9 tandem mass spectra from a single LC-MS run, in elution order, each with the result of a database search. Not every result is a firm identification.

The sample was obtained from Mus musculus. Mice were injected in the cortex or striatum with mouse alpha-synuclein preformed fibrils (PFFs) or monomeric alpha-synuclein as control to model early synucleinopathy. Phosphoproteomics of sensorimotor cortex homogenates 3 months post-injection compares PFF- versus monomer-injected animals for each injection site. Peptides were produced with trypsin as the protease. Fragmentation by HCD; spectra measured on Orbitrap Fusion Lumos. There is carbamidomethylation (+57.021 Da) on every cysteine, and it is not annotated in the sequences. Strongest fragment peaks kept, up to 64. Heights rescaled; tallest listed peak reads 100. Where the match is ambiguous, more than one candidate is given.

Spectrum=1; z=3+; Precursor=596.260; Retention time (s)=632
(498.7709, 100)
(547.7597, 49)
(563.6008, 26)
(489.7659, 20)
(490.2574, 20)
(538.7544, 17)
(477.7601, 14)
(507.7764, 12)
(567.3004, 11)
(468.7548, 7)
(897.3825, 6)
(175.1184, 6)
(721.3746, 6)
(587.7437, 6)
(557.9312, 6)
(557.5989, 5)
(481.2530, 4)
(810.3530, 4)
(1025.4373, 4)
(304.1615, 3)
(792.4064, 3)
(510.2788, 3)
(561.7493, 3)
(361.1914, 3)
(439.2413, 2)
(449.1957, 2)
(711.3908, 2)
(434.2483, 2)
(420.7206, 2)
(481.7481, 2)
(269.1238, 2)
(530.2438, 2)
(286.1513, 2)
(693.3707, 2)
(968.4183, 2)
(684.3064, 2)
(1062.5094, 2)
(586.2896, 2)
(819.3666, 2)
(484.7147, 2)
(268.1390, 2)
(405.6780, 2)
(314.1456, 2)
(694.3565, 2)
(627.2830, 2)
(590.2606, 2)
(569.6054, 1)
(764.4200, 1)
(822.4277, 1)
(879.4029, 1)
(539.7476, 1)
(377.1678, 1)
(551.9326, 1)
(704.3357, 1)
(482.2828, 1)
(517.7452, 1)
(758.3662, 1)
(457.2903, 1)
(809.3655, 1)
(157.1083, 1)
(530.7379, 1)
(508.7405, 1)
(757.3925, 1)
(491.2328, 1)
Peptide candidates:
- RGPGAAGPGASGS[Phospho]GHGEER [confident, 98%]
Bond coverage: 9 of 18
Measured neutral mass: 1785.758 Da
Order not shown by the fragments: R1-A5, P8-G9, S11-S13, H15-E17
Annotated peaks: 157.1083 -> y(1)-H2O; 175.1184 -> y(1); 286.1513 -> y(2)-H2O; 304.1615 -> y(2); 314.1456 -> y(5)²⁺; 361.1914 -> b(9)²⁺; 377.1678 -> y(7)-H3PO4²⁺; 405.6780 -> y(8)-H3PO4²⁺; 439.2413 -> b(5); 449.1957 -> y(9)-H3PO4²⁺; 482.2828 -> a(6); 484.7147 -> y(10)-H3PO4²⁺; 510.2788 -> b(6); 561.7493 -> y(12)-H3PO4²⁺; 563.6008 -> precursor-H3PO4³⁺; 567.3004 -> b(7); 590.2606 -> precursor-H2O³⁺; 627.2830 -> y(5); 684.3064 -> y(6); 721.3746 -> b(9); 764.4200 -> a(10); 792.4064 -> b(10); 810.3530 -> y(8)-H3PO4; 897.3825 -> y(9)-H3PO4; 968.4183 -> y(10)-H3PO4; 1025.4373 -> y(11)-H3PO4; 1062.5094 -> b(14)-H3PO4

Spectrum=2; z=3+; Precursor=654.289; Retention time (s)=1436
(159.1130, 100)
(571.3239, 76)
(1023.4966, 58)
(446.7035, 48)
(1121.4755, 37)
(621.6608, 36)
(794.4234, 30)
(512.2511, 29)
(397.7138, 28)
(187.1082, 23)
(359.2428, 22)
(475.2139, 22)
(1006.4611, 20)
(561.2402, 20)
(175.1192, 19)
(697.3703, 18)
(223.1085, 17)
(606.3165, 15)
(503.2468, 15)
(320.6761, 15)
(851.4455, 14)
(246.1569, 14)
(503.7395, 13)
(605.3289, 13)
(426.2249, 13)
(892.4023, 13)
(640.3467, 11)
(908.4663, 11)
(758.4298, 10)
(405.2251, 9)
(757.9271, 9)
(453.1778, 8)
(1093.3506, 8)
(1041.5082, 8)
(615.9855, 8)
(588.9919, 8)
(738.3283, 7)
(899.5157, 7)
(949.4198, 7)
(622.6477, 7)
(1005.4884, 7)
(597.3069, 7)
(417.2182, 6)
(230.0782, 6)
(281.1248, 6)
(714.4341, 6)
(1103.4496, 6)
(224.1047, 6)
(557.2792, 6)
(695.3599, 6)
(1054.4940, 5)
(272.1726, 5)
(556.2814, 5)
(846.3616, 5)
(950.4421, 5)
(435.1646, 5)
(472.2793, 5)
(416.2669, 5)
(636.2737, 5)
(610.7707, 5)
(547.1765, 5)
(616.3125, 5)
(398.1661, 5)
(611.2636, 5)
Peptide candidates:
- [Acetyl]-GRYRS[Phospho]VNGGPGS[Phospho]PDLAR [leaning, 75%]
- [Acetyl]-GRY[Phospho]RSVNGGPGS[Phospho]PDLAR [doubtful, 20%]
Measured neutral mass: 1959.845 Da
Annotated peaks (first sequence): 175.1192 -> y(1); 246.1569 -> y(2); 320.6761 -> y(6)-H3PO4²⁺; 359.2428 -> y(3); 397.7138 -> y(8)-H3PO4²⁺; 426.2249 -> y(9)-H3PO4²⁺; 446.7035 -> y(8)²⁺; 475.2139 -> y(9)²⁺; 571.3239 -> y(5); 640.3467 -> y(6)-H3PO4; 697.3703 -> y(7)-H3PO4; 738.3283 -> y(6); 794.4234 -> y(8)-H3PO4; 851.4455 -> y(9)-H3PO4; 892.4023 -> y(8); 908.4663 -> y(10)-H3PO4; 949.4198 -> y(9); 1103.4496 -> y(11)-NH3

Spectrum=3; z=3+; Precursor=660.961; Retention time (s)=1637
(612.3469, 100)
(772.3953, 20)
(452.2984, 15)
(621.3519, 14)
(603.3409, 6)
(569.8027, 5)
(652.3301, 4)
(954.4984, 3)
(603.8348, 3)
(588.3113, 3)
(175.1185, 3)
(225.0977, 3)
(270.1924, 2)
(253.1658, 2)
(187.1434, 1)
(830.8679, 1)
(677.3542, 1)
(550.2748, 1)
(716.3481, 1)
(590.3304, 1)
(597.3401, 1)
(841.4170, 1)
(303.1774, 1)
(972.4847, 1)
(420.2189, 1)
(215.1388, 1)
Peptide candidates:
- TLS[Phospho]PAKS[Phospho]PSSSTGSIASSR [doubtful, 20%]
- TLS[Phospho]PAKSPSSS[Phospho]TGSIASSR [doubtful, 5%]
- TLS[Phospho]PAKSPSS[Phospho]STGSIASSR [doubtful, 5%]
- TLS[Phospho]PAKSPS[Phospho]SSTGSIASSR [doubtful, 5%]
- anything else [leaning, 65%]
Measured neutral mass: 1979.861 Da
Annotated peaks (first sequence): 175.1185 -> y(1); 187.1434 -> a(2); 215.1388 -> b(2); 420.2189 -> y(4); 677.3542 -> y(7)

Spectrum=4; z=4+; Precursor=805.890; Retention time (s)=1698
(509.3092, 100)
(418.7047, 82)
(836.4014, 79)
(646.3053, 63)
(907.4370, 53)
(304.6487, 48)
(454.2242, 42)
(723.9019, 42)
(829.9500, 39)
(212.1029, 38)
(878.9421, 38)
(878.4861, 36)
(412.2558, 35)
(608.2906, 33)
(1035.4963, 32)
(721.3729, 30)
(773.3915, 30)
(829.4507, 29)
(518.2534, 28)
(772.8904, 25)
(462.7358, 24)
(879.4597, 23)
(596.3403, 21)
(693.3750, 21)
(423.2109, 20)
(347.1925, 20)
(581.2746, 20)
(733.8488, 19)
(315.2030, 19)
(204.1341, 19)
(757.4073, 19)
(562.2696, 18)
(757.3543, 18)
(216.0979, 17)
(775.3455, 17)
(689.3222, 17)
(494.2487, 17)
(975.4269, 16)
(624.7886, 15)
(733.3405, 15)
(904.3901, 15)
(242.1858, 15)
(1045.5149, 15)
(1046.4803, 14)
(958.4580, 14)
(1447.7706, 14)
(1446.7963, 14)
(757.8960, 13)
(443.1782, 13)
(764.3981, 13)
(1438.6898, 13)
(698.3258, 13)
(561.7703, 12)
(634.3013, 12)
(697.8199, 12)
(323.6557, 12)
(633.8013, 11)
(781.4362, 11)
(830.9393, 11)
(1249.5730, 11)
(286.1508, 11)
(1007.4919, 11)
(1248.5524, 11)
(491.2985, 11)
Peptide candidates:
- REHANIDAQSGSQAPNPSTTIS[Phospho]PGKSPPPAK [fairly confident, 85%]
- REHANIDAQSGSQAPNPSTTISPGKS[Phospho]PPPAK [doubtful, 5%]
Bond coverage: 18 of 30
Measured neutral mass: 3219.531 Da
Order not shown by the fragments: R1-E2, G11-S12, P15-N16, P17-I21, S22-K25, P29-K31
Annotated peaks (first sequence): 212.1029 -> internal-PN; 216.0979 -> internal-QS; 286.1508 -> b(2); 304.6487 -> b(5)²⁺; 315.2030 -> y(3); 412.2558 -> y(4); 418.7047 -> b(7)²⁺; 423.2109 -> b(3); 454.2242 -> b(8)²⁺; 494.2487 -> b(4); 509.3092 -> y(5); 518.2534 -> b(9)²⁺; 561.7703 -> b(10)²⁺; 581.2746 -> b(11)-H2O²⁺; 596.3403 -> y(6); 608.2906 -> b(5); 624.7886 -> b(12)-H2O²⁺; 633.8013 -> b(12)²⁺; 634.3013 -> b(12)²⁺ 13C; 693.3750 -> a(6); 697.8199 -> b(13)²⁺; 698.3258 -> b(13)²⁺ 13C; 721.3729 -> b(6); 723.9019 -> y(15)-H3PO4²⁺; 733.3405 -> b(14)²⁺; 733.8488 -> b(14)²⁺ 13C; 772.8904 -> y(15)²⁺; 773.3915 -> y(15)²⁺ 13C; 829.4507 -> y(17)-H3PO4²⁺; 829.9500 -> y(17)-H3PO4²⁺ 13C; 836.4014 -> b(7); 907.4370 -> b(8); 1035.4963 -> b(9); 1045.5149 -> y(10); 1446.7963 -> y(15)-H3PO4

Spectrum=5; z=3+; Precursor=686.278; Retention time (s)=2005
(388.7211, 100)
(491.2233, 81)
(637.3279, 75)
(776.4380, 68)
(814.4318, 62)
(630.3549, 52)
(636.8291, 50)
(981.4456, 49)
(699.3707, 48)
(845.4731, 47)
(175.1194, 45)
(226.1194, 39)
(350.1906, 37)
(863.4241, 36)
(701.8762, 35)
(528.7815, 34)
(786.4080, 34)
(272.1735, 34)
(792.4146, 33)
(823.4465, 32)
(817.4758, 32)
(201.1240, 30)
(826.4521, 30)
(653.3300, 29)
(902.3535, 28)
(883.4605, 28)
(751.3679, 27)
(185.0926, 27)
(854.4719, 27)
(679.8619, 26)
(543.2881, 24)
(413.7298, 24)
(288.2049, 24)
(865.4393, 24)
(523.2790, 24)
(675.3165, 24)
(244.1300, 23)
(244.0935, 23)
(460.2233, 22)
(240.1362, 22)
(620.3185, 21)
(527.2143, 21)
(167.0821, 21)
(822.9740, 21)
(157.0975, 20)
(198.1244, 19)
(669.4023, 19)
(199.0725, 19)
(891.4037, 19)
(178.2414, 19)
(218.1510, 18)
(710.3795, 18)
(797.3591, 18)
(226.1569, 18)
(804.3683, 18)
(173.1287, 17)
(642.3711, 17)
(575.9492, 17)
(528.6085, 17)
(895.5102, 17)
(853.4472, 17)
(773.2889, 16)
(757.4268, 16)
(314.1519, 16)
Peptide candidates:
- KDS[Phospho]FSQESSPSS[Phospho]PSDLAK [tentative, 55%]
- KDSFS[Phospho]QESSPSS[Phospho]PSDLAK [doubtful, 30%]
- anything else [doubtful, 15%]
Measured neutral mass: 2055.812 Da
Annotated peaks (first sequence): 201.1240 -> y(2)-NH3; 218.1510 -> y(2); 226.1194 -> b(2)-H2O; 244.1300 -> b(2); 350.1906 -> y(7)-H3PO4²⁺; 460.2233 -> b(4)-H3PO4; 491.2233 -> y(9)²⁺; 630.3549 -> y(6); 675.3165 -> b(6)-H3PO4; 699.3707 -> y(7)-H3PO4; 773.2889 -> b(6); 786.4080 -> y(8)-H3PO4; 797.3591 -> y(7); 804.3683 -> b(7)-H3PO4; 883.4605 -> y(9)-H3PO4; 891.4037 -> b(8)-H3PO4; 902.3535 -> b(7); 981.4456 -> y(9)

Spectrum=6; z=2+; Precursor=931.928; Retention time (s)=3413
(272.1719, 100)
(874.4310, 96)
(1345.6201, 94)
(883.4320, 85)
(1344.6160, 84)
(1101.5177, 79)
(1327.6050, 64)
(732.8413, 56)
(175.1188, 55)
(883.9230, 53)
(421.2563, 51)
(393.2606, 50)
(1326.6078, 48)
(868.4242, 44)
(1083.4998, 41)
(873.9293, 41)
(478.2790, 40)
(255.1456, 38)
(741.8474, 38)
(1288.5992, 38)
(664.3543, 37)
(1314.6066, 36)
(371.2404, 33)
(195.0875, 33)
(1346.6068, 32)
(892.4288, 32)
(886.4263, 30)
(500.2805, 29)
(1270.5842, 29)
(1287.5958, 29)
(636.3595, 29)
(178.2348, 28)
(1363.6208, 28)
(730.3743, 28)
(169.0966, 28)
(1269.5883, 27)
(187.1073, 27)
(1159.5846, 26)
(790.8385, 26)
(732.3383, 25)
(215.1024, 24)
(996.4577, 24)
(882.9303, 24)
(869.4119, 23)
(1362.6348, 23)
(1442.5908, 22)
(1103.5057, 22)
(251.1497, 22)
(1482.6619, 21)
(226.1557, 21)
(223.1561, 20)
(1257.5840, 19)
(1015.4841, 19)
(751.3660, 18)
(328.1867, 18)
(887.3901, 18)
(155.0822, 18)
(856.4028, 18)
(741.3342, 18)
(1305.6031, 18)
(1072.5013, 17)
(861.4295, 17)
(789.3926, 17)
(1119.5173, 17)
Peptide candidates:
- GLLHGWSQSS[Phospho]TEEVPR [tentative, 55%]
- GLLHGWSQS[Phospho]STEEVPR [doubtful, 35%]
- GLLHGWS[Phospho]QSSTEEVPR [doubtful, 5%]
Measured neutral mass: 1861.841 Da
Annotated peaks (first sequence): 175.1188 -> y(1); 255.1456 -> y(2)-NH3; 272.1719 -> y(2); 371.2404 -> y(3); 393.2606 -> a(4); 421.2563 -> b(4); 478.2790 -> b(5); 500.2805 -> y(4); 636.3595 -> a(6); 664.3543 -> b(6); 730.3743 -> y(6); 741.3342 -> y(13)-H3PO4²⁺; 861.4295 -> b(8)-H2O; 882.9303 -> precursor-H3PO4²⁺; 886.4263 -> y(8)-H3PO4; 1101.5177 -> y(10)-H3PO4; 1287.5958 -> y(11)-H3PO4; 1288.5992 -> y(11)-H3PO4 13C; 1344.6160 -> y(12)-H3PO4; 1345.6201 -> y(12)-H3PO4 13C; 1442.5908 -> y(12)

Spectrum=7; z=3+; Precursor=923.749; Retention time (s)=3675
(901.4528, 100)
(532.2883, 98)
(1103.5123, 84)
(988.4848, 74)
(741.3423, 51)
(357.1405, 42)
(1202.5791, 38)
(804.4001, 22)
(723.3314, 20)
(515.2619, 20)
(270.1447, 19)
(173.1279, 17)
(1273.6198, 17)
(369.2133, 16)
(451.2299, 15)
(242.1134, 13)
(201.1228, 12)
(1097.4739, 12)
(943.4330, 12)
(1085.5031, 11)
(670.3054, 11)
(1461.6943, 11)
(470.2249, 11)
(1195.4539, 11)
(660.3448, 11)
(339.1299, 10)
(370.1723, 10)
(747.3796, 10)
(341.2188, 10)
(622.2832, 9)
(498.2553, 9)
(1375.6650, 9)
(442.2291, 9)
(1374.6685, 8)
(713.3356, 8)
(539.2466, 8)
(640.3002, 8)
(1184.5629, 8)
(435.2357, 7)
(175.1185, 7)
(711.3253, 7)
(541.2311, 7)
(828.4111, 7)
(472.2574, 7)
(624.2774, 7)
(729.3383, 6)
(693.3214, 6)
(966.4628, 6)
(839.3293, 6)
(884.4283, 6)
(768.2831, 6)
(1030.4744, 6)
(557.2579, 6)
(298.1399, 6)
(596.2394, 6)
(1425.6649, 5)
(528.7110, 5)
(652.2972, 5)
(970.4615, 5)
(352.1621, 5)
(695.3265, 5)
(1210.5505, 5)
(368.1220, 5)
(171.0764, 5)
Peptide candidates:
- TVS[Phospho]VEGDAPGSDLSTAVDSPGSQPPYR [fairly confident, 95%]
Bond coverage: 18 of 26
Measured neutral mass: 2768.225 Da
Order not shown by the fragments: T1-V2, V4-E5, G6-D7, A8-D12, P25-Y26
Annotated peaks: 173.1279 -> a(2); 175.1185 -> y(1); 201.1228 -> b(2); 242.1134 -> internal-PGS; 270.1447 -> b(3)-H3PO4; 357.1405 -> internal-PGSD; 368.1220 -> b(3); 369.2133 -> b(4)-H3PO4; 370.1723 -> internal-PGSQ; 435.2357 -> y(3); 442.2291 -> y(8)-H2O²⁺; 451.2299 -> y(8)²⁺; 470.2249 -> internal-PGSDL; 498.2553 -> b(5)-H3PO4; 515.2619 -> y(4)-NH3; 532.2883 -> y(4); 557.2579 -> internal-PGSDLS; 596.2394 -> b(5); 660.3448 -> y(5); 670.3054 -> b(7)-H3PO4; 741.3423 -> b(8)-H3PO4; 747.3796 -> y(6); 768.2831 -> b(7); 804.4001 -> y(7); 884.4283 -> y(8)-NH3; 901.4528 -> y(8); 988.4848 -> y(9); 1085.5031 -> y(10)-H2O; 1097.4739 -> b(12)-H3PO4; 1103.5123 -> y(10); 1184.5629 -> y(11)-H2O; 1195.4539 -> b(12); 1202.5791 -> y(11); 1210.5505 -> b(13)-H3PO4; 1273.6198 -> y(12); 1374.6685 -> y(13); 1375.6650 -> y(13) 13C; 1461.6943 -> y(14)

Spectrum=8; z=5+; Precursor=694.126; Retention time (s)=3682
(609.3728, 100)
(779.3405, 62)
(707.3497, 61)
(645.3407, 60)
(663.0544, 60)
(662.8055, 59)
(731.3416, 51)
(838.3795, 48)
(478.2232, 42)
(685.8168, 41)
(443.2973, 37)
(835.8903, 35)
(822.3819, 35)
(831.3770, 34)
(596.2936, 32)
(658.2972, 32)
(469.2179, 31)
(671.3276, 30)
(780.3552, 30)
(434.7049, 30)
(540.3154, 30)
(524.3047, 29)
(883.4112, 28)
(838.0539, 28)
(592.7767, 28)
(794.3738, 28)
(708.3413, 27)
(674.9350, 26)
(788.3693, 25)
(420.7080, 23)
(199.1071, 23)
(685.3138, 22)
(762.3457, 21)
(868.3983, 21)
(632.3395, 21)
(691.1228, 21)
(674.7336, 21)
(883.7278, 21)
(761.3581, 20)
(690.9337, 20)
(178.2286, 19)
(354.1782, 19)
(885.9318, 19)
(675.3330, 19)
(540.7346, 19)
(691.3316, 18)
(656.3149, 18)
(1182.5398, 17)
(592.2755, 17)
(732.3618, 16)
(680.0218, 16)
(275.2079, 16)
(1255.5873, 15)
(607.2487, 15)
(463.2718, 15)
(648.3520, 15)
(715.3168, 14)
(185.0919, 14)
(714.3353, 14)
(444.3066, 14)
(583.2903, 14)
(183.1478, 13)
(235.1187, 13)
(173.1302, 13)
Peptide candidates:
- RPFTNDHSLDEGMGLVHSNTATEHIPS[Phospho]PAKK [fairly confident, 90%]
Bond coverage: 12 of 30
Measured neutral mass: 3465.594 Da
Order not shown by the fragments: R1-D6, L9-D10, E11-G12, M13-G14, V16-T22, H24-I25, P26-S27, P28-A29
Annotated peaks: 275.2079 -> y(2); 354.1782 -> y(6)²⁺; 434.7049 -> b(7)²⁺; 443.2973 -> y(4); 469.2179 -> b(8)-H2O²⁺; 478.2232 -> b(8)²⁺; 592.2755 -> b(10)²⁺; 609.3728 -> y(6)-H3PO4; 671.3276 -> y(12)-H2O²⁺; 685.3138 -> b(12)²⁺; 707.3497 -> y(6); 731.3416 -> b(6); 779.3405 -> b(14)²⁺; 794.3738 -> b(22)³⁺; 835.8903 -> b(15)²⁺; 838.0539 -> y(23)³⁺; 868.3983 -> b(7); 1182.5398 -> b(22)-NH3²⁺; 1255.5873 -> b(23)²⁺

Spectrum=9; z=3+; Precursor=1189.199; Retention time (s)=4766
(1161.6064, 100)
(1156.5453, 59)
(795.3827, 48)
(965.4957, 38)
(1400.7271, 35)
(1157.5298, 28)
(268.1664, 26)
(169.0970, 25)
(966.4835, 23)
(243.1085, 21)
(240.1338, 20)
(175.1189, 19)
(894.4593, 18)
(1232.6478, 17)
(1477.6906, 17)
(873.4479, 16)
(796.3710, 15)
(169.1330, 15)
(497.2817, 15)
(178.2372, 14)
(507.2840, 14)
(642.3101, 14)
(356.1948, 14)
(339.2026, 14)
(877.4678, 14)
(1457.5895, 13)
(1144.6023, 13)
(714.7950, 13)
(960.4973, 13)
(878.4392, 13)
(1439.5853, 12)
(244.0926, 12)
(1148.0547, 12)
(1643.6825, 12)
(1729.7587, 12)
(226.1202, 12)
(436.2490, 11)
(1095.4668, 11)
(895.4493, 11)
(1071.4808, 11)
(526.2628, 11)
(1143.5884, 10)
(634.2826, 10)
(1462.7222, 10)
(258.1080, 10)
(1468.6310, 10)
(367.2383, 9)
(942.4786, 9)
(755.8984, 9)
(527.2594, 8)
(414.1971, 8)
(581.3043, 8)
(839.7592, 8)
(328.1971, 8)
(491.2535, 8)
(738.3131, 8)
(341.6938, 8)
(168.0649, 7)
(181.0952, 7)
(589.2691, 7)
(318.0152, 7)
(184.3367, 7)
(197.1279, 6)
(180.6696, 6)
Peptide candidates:
- AGNLYDIS[Phospho]EDNS[Phospho]LQELDQPAAPVAVSSNASTTK [fairly confident, 90%]
Bond coverage: 10 of 32
Measured neutral mass: 3564.575 Da
Order not shown by the fragments: A1-N3, Y5-D6, I7-Q18, P19-A20, P22-V23, S26-N28, A29-K33
Annotated peaks: 169.0970 -> internal-PA; 169.1330 -> internal-PV-CO; 197.1279 -> internal-PV; 226.1202 -> internal-QP; 240.1338 -> internal-PAA; 243.1085 -> b(3); 244.0926 -> internal-DQ; 258.1080 -> internal-QE; 268.1664 -> internal-APV; 328.1971 -> a(4); 339.2026 -> internal-AAPV; 356.1948 -> b(4); 507.2840 -> y(5); 581.3043 -> y(12)²⁺; 634.2826 -> b(6); 755.8984 -> y(16)-H2O²⁺; 795.3827 -> y(8); 894.4593 -> y(9); 965.4957 -> y(10); 1143.5884 -> y(12)-H2O; 1144.6023 -> y(12)-NH3; 1156.5453 -> precursor-H3PO4³⁺; 1161.6064 -> y(12); 1232.6478 -> y(13); 1400.7271 -> y(15)